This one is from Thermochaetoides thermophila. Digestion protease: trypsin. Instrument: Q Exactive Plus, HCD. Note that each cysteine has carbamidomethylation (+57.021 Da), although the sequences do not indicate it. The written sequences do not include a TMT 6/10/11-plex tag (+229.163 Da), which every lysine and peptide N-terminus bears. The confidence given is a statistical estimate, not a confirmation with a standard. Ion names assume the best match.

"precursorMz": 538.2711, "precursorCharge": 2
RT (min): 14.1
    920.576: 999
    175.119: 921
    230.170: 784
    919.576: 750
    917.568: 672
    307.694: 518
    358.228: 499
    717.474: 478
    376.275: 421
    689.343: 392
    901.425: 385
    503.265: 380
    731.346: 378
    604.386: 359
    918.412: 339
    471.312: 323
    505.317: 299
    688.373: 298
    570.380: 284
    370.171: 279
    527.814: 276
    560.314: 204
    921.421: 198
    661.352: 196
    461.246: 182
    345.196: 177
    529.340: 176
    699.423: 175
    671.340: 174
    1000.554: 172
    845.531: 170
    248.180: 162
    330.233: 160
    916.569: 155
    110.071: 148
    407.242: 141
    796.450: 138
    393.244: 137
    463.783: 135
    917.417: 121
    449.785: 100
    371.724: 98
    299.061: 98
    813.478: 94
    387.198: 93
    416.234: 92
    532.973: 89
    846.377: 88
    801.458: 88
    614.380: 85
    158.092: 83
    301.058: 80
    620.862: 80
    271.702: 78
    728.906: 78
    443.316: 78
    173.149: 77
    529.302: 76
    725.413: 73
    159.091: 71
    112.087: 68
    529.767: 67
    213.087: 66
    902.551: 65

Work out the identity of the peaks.
112.087  imm(R-17)
158.092  y_1-17
159.091  imm(W)
175.119  y_1
230.170  whole tag
345.196  b_1
370.171  y_3-17
387.198  y_3
416.234  b_2
503.265  b_3
661.352  a_4
671.340  b_4-18
689.343  b_4
731.346  y_6
901.425  b_6

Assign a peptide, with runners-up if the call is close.
DASWPDR
Certainty: strong
Next best: none in contention

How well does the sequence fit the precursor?
Calculation gives m/z 538.2721, hence an error of -1.9 ppm.

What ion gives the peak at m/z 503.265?
mz=503.265; ion=b_3; description=the first 3 residues (DAS), charge 1+

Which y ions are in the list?
y1, y3 and y6.